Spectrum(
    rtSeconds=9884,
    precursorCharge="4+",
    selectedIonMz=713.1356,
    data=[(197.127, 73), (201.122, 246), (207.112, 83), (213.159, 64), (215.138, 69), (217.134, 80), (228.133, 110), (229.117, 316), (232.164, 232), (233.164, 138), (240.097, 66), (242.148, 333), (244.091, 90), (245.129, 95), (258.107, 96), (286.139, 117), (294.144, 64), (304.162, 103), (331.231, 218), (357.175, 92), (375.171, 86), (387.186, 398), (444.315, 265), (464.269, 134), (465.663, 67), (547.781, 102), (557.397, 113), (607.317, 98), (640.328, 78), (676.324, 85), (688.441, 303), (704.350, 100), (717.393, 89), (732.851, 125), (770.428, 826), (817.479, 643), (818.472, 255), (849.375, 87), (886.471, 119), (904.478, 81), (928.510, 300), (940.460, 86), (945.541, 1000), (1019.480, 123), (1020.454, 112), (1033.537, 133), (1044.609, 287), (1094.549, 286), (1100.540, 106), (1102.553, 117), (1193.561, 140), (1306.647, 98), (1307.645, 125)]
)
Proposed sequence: none found

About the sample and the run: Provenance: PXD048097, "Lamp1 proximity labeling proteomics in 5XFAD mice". Organism of origin: Mus musculus. Proteolysis: trypsin. Tandem mass spectra were obtained on Q Exactive by means of HCD fragmentation.